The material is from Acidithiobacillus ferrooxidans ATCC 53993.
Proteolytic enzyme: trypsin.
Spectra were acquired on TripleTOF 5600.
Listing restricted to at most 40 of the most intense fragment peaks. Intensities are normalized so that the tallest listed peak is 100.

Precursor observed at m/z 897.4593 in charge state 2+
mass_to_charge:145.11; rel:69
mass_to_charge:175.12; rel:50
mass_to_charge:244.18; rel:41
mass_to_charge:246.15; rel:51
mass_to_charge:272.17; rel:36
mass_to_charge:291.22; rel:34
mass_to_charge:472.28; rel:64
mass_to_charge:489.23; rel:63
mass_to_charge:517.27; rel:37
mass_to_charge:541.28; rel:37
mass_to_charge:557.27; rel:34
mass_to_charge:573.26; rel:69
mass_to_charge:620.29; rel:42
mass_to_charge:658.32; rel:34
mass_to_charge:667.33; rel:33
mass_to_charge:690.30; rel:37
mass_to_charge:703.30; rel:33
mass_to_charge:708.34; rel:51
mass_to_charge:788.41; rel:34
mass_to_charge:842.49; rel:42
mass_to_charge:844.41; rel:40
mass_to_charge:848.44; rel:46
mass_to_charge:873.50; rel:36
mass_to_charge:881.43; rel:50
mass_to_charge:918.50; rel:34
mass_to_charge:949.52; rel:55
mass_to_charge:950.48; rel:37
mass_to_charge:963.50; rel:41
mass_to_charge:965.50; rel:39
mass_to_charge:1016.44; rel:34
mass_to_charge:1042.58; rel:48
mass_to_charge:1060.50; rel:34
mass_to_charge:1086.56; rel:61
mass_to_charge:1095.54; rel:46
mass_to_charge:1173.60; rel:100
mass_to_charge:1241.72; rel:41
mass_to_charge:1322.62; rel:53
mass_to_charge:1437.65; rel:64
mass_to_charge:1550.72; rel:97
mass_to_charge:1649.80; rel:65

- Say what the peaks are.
  175.12 -> y1 | 246.15 -> y2 | 949.52 -> y8 | 1086.56 -> y9 | 1173.60 -> y10 | 1437.65 -> y12 | 1550.72 -> y13 | 244.18 -> b1 | 690.30 -> b5-H2O | 708.34 -> b11-H2O++

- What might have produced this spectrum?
    (+144.10)-VLDC(+45.99)SHTFNLLDAR - 0.90

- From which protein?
  Glycine--tRNA ligase alpha subunit (glyQ, B7J7P7), residues 236 to 249.

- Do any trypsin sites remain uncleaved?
  No missed sites.

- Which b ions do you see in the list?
  b1.